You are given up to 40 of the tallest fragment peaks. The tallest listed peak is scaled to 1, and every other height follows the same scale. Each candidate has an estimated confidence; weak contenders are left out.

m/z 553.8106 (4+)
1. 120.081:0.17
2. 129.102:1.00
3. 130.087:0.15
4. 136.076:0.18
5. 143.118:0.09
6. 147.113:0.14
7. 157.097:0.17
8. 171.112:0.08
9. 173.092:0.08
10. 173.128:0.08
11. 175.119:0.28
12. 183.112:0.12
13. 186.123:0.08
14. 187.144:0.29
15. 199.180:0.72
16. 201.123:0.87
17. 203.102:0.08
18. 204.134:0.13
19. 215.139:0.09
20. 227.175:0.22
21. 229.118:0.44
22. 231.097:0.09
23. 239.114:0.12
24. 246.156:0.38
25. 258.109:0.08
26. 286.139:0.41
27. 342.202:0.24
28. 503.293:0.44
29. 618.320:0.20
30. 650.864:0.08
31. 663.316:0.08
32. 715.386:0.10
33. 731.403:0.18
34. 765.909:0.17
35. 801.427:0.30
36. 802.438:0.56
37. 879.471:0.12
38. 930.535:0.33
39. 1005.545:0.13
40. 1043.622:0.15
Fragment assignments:
y1 +R: 175.119
y2 +A: 246.156
y4 +KE: 503.293
y5 +D: 618.320
y6 +I: 731.403
y7 +A: 802.438
y8 +K: 930.535
y9 +L: 1043.622
y11++ +EQ: 650.864
y12++ +E: 715.386
y13++ +T: 765.909
y14++ +A: 801.427
y16++ +GV: 879.471
b2 +LL: 227.175
b3 +D: 342.202
a2: 199.180
GV-CO internal: 129.102
LG-CO internal: 143.118
GV internal: 157.097
LG internal: 171.112
AT internal: 173.092
LD-CO internal: 201.123
TE-CO internal: 203.102
LD internal: 229.118
TE internal: 231.097
EQ internal: 258.109
DLG internal: 286.139
Candidate: LLDLGVATEEQLKAIDKEAR
Est. probability: 0.99
Molecular formula: C96H166N26O33
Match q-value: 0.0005
Observed mass: 2211.213 Da
Residues whose order the peaks leave open: G5-V6, E10-Q11, K17-E18

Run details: Digested with trypsin. Acquired on Q Exactive with HCD.